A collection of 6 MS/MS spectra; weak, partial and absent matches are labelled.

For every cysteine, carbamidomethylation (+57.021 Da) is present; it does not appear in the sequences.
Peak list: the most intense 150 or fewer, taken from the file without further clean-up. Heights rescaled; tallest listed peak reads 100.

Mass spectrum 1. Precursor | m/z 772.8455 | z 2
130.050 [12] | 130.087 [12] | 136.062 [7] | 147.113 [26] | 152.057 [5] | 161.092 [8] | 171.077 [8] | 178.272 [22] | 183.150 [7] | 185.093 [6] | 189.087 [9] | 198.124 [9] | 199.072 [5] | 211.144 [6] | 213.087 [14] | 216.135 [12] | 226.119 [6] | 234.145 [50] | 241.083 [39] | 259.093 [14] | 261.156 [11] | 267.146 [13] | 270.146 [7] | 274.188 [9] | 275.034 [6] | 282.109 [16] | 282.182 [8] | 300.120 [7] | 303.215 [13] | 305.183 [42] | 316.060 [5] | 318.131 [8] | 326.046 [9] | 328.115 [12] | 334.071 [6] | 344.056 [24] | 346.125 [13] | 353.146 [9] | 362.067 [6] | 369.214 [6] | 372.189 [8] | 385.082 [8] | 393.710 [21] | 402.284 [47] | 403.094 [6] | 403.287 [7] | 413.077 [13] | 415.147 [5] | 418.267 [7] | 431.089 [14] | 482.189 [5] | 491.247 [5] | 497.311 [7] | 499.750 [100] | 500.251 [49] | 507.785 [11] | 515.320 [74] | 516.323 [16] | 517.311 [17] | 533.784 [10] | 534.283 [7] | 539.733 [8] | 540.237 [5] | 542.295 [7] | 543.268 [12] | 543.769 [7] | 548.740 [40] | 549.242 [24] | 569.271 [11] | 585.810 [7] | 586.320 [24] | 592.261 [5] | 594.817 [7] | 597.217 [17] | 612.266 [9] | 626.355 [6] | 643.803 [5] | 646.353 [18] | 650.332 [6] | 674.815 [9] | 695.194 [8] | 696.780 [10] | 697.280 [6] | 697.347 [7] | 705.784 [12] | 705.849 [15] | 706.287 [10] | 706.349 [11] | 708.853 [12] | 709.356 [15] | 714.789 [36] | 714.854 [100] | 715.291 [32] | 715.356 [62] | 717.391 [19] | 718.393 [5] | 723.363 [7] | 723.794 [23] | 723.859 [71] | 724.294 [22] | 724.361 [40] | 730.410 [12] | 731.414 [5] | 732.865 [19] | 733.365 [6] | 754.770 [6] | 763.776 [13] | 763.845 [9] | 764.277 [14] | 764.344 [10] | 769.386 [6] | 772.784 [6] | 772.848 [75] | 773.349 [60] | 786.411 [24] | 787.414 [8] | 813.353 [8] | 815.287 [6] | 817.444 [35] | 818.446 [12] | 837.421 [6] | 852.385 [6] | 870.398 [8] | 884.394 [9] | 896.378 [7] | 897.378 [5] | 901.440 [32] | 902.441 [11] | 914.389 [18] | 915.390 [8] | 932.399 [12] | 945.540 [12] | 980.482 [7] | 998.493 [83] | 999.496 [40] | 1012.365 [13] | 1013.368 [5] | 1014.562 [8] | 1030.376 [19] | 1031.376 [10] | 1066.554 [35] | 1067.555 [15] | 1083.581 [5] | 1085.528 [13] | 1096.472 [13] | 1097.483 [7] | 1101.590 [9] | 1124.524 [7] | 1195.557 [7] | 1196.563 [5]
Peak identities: 130.05 is b1; 130.09 is y1-17; 147.11 is y1; 216.14 is y2-18; 234.15 is y2; 241.08 is b2-18; 259.09 is b2; 282.18 is int. PLA; 305.18 is y3; 318.13 is a3; 328.12 is b3-18; 346.13 is b3; 369.21 is int. PLAS; 415.15 is b4-18; 418.27 is y4; 497.31 is y5-18; 507.79 is y10-98^2; 515.32 is y5; 516.32 is y5+i; 594.82 is y12-98^2; 626.36 is y6-17; 643.80 is y12^2; 723.86 is precursor-98^2; 724.36 is precursor-98^2+i; 730.41 is y7; 731.41 is y7+i; 763.85 is precursor-18^2; 764.34 is precursor-18^2+i; 772.85 is precursor^2; 773.35 is precursor^2+i; 815.29 is b7; 817.44 is y8; 818.45 is y8+i; 932.40 is b9-98; 945.54 is y9; 1012.37 is b9-18; 1013.37 is b9-18+i; 1014.56 is y10-98; 1030.38 is b9; 1031.38 is b9+i; 1101.59 is y11-98
Peptide: (ac)-SESSS(ph)KSSQPLASK (highly likely); alternatively (ac)-SESS(ph)SKSSQPLASK (less likely)

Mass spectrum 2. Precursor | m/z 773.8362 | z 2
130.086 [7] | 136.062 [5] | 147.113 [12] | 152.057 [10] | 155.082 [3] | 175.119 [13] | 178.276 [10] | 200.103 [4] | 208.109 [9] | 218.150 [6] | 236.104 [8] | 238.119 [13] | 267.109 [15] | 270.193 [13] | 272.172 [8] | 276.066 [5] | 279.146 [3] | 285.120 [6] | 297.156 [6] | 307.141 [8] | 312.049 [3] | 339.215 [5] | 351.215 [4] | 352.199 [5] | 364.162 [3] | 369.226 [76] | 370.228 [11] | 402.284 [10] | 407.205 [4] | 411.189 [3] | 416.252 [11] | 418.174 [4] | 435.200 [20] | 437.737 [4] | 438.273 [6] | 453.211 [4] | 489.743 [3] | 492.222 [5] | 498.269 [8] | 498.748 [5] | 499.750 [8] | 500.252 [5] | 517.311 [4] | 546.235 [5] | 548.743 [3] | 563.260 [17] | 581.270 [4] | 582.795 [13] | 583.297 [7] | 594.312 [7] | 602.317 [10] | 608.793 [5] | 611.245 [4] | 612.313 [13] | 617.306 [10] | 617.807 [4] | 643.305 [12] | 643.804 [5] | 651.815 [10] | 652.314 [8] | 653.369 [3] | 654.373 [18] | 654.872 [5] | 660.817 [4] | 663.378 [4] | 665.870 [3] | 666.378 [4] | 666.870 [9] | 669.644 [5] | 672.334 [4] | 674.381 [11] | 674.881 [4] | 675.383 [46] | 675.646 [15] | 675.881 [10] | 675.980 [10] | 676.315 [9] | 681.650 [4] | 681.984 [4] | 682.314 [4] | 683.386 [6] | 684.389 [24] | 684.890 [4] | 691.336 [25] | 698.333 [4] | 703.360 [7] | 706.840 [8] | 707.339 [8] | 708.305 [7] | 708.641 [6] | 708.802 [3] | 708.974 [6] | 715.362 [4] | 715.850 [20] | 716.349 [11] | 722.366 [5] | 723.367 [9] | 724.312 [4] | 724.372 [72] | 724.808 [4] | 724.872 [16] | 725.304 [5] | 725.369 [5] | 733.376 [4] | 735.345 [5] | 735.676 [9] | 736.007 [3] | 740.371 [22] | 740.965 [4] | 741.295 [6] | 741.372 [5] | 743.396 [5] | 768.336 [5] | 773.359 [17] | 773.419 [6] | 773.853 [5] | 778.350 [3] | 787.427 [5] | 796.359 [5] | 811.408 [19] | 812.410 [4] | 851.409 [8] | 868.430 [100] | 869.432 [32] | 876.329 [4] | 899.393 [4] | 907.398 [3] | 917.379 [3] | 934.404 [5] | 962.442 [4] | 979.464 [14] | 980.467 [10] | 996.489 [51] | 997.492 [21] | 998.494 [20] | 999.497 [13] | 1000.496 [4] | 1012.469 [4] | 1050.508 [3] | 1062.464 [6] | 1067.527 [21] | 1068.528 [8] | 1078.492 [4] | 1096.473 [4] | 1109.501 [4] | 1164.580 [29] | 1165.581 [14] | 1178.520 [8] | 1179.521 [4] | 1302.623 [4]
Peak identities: 175.12 is y1; 272.17 is y2; 285.12 is b4-98; 297.16 is int. PAQ; 351.22 is y3-18; 352.20 is y3-17; 369.23 is y3; 370.23 is y3+i; 453.21 is b6-98; 489.74 is y9-18^2; 498.27 is y4; 498.75 is y9^2; 581.27 is b7-98; 582.80 is y11^2; 583.30 is y11^2+i; 612.31 is y5; 617.31 is y12-98^2; 617.81 is y12-98^2+i; 660.82 is y13-98^2; 722.37 is y6-18; 740.37 is y6; 741.37 is y6+i; 811.41 is y7; 812.41 is y7+i; 851.41 is y8-17; 868.43 is y8; 869.43 is y8+i; 979.46 is y9-17; 980.47 is y9-17+i; 996.49 is y9; 997.49 is y9+i; 998.49 is y9+2i; 999.50 is y9+3i; 1050.51 is y10-17; 1067.53 is y10; 1068.53 is y10+i; 1164.58 is y11; 1165.58 is y11+i
Peptide: AGSS(ph)PAQGAQNEPPR (highly likely)

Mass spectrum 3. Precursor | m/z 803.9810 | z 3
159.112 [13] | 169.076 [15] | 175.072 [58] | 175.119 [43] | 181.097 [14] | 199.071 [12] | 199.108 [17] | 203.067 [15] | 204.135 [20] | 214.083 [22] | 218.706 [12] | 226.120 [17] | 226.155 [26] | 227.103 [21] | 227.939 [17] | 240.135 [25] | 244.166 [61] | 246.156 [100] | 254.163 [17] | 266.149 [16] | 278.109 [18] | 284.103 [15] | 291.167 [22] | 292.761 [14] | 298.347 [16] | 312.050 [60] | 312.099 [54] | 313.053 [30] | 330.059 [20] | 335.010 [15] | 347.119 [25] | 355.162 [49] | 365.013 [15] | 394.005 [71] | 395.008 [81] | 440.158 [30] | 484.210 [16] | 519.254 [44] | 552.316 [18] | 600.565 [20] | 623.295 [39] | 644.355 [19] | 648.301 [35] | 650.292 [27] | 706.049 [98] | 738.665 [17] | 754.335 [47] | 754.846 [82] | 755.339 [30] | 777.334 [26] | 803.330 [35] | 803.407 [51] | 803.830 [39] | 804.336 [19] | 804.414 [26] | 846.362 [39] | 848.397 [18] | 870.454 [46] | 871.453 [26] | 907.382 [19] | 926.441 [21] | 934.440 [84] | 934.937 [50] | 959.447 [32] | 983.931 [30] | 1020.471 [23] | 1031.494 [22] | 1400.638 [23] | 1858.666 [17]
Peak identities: 175.07 is b2; 175.12 is y1; 181.10 is y3^2; 214.08 is b3-18; 246.16 is y2; 347.12 is b4; 355.16 is int. PEQ; 519.25 is y5; 648.30 is y6; 777.33 is y7; 846.36 is y8-98; 959.45 is y9-98
Peptide: SSGDPEQIKEDS(ph)LS(ph)EESADAR (almost certain)

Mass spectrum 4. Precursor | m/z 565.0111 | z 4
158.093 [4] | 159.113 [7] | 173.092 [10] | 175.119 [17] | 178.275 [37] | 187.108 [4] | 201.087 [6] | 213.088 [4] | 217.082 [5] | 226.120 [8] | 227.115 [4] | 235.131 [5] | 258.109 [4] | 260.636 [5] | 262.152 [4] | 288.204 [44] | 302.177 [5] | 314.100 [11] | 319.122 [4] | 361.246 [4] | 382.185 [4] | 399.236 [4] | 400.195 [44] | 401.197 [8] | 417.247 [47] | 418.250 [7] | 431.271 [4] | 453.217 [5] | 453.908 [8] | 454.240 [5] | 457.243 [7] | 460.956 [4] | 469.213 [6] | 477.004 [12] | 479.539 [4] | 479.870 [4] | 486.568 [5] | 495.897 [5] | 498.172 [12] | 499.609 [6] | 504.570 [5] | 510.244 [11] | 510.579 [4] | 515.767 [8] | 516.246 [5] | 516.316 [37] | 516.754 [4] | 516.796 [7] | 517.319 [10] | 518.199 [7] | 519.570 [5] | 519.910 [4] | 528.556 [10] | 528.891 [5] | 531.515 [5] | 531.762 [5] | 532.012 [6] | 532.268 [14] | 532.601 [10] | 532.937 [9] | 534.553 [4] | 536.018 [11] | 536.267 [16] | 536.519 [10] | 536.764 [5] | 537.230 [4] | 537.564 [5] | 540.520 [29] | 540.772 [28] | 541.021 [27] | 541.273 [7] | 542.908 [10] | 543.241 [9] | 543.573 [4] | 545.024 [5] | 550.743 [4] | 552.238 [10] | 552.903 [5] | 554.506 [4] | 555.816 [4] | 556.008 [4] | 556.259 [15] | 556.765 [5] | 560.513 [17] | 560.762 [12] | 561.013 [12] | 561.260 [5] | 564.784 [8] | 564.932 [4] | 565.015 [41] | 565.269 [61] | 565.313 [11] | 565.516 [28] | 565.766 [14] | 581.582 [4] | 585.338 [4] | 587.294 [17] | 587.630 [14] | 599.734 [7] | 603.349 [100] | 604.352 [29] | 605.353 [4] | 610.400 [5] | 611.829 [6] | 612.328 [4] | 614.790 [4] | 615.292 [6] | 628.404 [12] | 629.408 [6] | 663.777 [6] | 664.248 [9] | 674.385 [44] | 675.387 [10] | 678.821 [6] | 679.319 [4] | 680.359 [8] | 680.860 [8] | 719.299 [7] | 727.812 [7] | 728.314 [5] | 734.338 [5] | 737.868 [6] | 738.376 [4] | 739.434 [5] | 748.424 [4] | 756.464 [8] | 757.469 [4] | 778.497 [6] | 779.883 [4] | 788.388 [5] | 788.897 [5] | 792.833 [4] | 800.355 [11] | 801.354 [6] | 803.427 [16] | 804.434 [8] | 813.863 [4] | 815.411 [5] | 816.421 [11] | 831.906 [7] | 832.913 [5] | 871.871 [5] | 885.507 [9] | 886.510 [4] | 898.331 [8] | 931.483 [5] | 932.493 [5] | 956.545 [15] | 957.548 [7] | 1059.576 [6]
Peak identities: 158.09 is y1-17; 159.11 is int. SV-28; 173.09 is int. EA-28; 175.12 is y1; 187.11 is int. SV; 201.09 is int. EA; 217.08 is int. TD; 227.12 is b2-17; 258.11 is int. QE; 288.20 is y2; 302.18 is y5^2; 399.24 is y3-18; 400.20 is b4-98; 401.20 is b4-98+i; 417.25 is y3; 418.25 is y3+i; 453.91 is y11^3; 454.24 is y11^3+i; 457.24 is y8-18^2; 469.21 is b9-98^2; 498.17 is b4; 516.32 is y4; 517.32 is y4+i; 518.20 is b9^2; 528.56 is b13^3; 528.89 is b13^3+i; 540.52 is precursor-98^4; 540.77 is precursor-98^4+i; 541.02 is precursor-98^4+2i; 541.27 is precursor-98^4+3i; 550.74 is b10-98^2; 552.24 is b14^3; 560.51 is precursor-18^4; 560.76 is precursor-17^4; 561.01 is precursor-17^4+i; 561.26 is precursor-17^4+2i; 565.02 is precursor^4; 565.27 is precursor^4+i; 565.52 is precursor^4+2i; 565.77 is precursor^4+3i; 585.34 is y5-18; 587.29 is y15^3; 587.63 is y15^3+i; 599.73 is b10^2; 603.35 is y5; 604.35 is y5+i; 605.35 is y5+2i; 611.83 is y10^2; 612.33 is y10^2+i; 614.79 is b11-98^2; 663.78 is b11^2; 664.25 is b6-18; 674.39 is y6; 675.39 is y6+i; 678.82 is b12-98^2; 679.32 is b12-98^2+i; 680.36 is y11^2; 680.86 is y11^2+i; 719.30 is b12-17^2; 727.81 is b12^2; 728.31 is b12^2+i; 737.87 is y12^2; 738.38 is y12^2+i; 779.88 is y13-17^2; 788.39 is y13^2; 788.90 is y13^2+i; 800.36 is b8-98; 801.35 is b8-98+i; 803.43 is y7; 804.43 is y7+i; 831.91 is y14^2; 898.33 is b8; 931.48 is y8; 932.49 is y8+i; 1059.58 is y9
Peptide: SRSS(ph)PSTDHYKQEASVELR (about even); alternatively SRS(ph)SPSTDHYKQEASVELR (less likely); alternatively S(ph)RSSPSTDHYKQEASVELR (less likely)

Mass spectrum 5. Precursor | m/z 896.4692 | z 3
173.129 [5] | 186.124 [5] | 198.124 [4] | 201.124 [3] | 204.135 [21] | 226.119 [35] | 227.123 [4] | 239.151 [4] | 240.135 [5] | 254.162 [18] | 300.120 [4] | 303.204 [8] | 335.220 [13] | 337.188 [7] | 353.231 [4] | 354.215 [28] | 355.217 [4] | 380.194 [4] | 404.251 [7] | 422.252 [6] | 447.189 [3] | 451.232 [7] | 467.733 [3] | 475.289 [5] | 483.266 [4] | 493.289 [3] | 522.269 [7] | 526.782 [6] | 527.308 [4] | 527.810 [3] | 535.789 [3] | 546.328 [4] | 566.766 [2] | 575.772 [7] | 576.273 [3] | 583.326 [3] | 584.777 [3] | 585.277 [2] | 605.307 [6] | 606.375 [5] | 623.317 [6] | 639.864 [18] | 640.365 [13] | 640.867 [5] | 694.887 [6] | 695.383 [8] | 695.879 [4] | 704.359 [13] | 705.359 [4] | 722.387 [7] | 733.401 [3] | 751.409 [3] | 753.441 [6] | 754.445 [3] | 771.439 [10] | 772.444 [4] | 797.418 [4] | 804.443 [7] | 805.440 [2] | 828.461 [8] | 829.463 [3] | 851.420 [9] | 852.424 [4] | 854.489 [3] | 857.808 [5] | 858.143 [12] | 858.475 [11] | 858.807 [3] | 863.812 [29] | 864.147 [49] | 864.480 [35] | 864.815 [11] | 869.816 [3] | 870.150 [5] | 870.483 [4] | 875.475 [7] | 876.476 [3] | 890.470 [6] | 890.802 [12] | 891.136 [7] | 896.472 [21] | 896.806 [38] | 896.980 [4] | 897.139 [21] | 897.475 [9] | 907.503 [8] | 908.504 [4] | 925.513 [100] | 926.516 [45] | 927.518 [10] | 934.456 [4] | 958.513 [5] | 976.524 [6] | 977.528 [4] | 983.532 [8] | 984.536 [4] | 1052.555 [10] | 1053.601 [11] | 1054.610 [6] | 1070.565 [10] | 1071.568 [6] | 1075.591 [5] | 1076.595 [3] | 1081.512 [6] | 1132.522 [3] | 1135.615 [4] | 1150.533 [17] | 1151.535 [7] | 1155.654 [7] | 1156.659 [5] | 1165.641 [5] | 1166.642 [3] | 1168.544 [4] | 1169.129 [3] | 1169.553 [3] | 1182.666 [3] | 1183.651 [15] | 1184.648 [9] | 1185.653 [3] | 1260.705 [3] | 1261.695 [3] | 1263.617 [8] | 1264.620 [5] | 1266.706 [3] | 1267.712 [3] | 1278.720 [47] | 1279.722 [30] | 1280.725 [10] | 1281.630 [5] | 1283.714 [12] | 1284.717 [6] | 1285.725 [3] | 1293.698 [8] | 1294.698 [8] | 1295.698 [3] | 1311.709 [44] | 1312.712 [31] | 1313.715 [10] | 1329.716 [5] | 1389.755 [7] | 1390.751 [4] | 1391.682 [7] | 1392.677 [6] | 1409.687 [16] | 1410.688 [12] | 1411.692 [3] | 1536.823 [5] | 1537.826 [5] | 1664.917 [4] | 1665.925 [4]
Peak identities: 173.13 is int. SI-28; 186.12 is y2-18; 198.12 is int. QP-28; 201.12 is int. SI; 204.14 is y2; 226.12 is int. QP; 227.12 is int. QP+i; 254.16 is b2; 303.20 is y3; 335.22 is b3-18; 353.23 is b3; 354.22 is int. PQK; 355.22 is int. PQK+i; 380.19 is int. PGPGA; 404.25 is y4; 422.25 is b4-98; 451.23 is int. PGPGAA; 467.73 is b8-18^2; 475.29 is y5; 493.29 is b5-98; 527.31 is y12^2; 527.81 is y12^2+i; 535.79 is b10-98^2; 546.33 is y6; 575.77 is b10-18^2; 576.27 is b10-18^2+i; 584.78 is b10^2; 585.28 is b10^2+i; 606.38 is b6-98; 639.86 is y14^2; 640.37 is y14^2+i; 640.87 is y14^2+2i; 694.89 is y15-18^2; 695.38 is y15-17^2; 695.88 is y15-17^2+i; 704.36 is b6; 705.36 is b6+i; 753.44 is b7-98; 754.45 is b7-98+i; 771.44 is y9; 772.44 is y9+i; 828.46 is y10; 829.46 is y10+i; 851.42 is b7; 852.42 is b7+i; 854.49 is b8-98; 863.81 is precursor-98^3; 864.15 is precursor-98^3+i; 864.48 is precursor-98^3+2i; 864.82 is precursor-98^3+3i; 890.47 is precursor-18^3; 890.80 is precursor-17^3; 891.14 is precursor-17^3+i; 896.47 is precursor^3; 896.81 is precursor^3+i; 897.14 is precursor^3+2i; 897.48 is precursor^3+3i; 907.50 is y11-18; 908.50 is y11-18+i; 925.51 is y11; 926.52 is y11+i; 927.52 is y11+2i; 934.46 is b8-18; 983.53 is b9-98; 984.54 is b9-98+i; 1053.60 is y12; 1054.61 is y12+i; 1070.57 is b10-98; 1071.57 is b10-98+i; 1075.59 is y22-18^2; 1081.51 is b9; 1150.53 is b10-18; 1151.54 is b10-18+i; 1168.54 is b10; 1169.55 is b10+i; 1183.65 is b11-98; 1184.65 is b11-98+i; 1185.65 is b11-98+2i; 1260.71 is y14-18; 1261.70 is y14-17; 1263.62 is b11-18; 1264.62 is b11-18+i; 1278.72 is y14; 1279.72 is y14+i; 1280.73 is y14+2i; 1281.63 is b11; 1311.71 is b12-98; 1312.71 is b12-98+i; 1313.72 is b12-98+2i; 1389.76 is y15-17; 1390.75 is y15-17+i; 1391.68 is b12-18; 1392.68 is b12-18+i; 1409.69 is b12; 1410.69 is b12+i; 1411.69 is b12+2i; 1536.82 is b14-98; 1537.83 is b14-98+i; 1664.92 is b15-98; 1665.93 is b15-98+i
Peptide: RPVS(ph)AIFTESIQPQKPGPGAAATVGK (almost certain)

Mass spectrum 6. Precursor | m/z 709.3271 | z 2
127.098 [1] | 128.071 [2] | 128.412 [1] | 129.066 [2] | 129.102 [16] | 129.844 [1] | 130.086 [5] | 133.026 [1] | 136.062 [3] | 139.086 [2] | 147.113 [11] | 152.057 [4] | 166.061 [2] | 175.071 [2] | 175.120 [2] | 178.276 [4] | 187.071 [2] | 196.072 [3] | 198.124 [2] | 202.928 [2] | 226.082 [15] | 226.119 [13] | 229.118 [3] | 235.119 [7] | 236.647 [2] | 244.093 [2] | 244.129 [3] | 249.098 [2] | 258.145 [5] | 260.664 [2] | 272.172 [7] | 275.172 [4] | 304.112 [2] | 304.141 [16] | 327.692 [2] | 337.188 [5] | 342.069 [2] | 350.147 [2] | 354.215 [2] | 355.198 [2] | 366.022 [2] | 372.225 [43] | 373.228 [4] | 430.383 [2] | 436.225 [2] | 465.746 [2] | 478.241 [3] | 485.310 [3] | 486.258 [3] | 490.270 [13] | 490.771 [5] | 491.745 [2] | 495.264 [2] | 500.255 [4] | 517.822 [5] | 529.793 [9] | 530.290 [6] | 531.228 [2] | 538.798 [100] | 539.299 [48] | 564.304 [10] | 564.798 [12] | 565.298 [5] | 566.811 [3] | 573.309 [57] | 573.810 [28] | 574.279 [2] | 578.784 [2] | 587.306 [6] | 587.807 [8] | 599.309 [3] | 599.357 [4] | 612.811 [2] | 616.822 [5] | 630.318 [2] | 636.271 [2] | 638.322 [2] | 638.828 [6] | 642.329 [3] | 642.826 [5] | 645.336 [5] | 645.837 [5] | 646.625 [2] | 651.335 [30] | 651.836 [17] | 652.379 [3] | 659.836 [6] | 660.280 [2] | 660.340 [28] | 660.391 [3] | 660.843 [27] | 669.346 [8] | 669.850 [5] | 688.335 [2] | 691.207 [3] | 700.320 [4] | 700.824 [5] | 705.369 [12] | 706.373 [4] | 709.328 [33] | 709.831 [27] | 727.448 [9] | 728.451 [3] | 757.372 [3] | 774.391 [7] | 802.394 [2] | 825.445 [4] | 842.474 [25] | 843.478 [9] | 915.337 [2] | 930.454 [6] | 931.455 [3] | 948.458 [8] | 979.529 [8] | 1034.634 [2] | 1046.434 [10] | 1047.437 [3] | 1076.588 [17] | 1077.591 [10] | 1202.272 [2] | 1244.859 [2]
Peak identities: 129.10 is y1-18; 130.09 is y1-17; 147.11 is y1; 175.07 is b2; 198.12 is int. PQ-28; 226.12 is int. PQ; 235.12 is int. PH; 244.09 is b3-98; 244.13 is int. DK; 258.15 is y2-17; 275.17 is y2; 342.07 is b3; 350.15 is int. PHD; 354.22 is y3-18; 355.20 is y3-17; 372.23 is y3; 373.23 is y3+i; 478.24 is int. PHDK; 485.31 is y4; 490.27 is y8^2; 490.77 is y8^2+i; 529.79 is y9-18^2; 530.29 is y9-18^2+i; 538.80 is y9^2; 539.30 is y9^2+i; 573.31 is y10-98^2; 573.81 is y10-98^2+i; 599.36 is y5; 616.82 is y11-98^2; 636.27 is b11^2; 660.34 is precursor-98^2; 660.84 is precursor-98^2+i; 691.21 is b6; 700.32 is precursor-18^2; 700.82 is precursor-17^2; 705.37 is int. PHDKNL; 706.37 is int. PHDKNL+i; 709.33 is precursor^2; 709.83 is precursor^2+i; 727.45 is y6; 728.45 is y6+i; 825.45 is y7-17; 842.47 is y7; 843.48 is y7+i; 915.34 is b8-18; 948.46 is b9-98; 979.53 is y8; 1046.43 is b9; 1047.44 is b9+i; 1076.59 is y9; 1077.59 is y9+i
Peptide: SSS(ph)PHDKNLPQK (almost certain)

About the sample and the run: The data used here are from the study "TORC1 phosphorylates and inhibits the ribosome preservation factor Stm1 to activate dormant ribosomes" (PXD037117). The study covers Saccharomyces cerevisiae and Homo sapiens. Mass spectrometer: Orbitrap Fusion Lumos.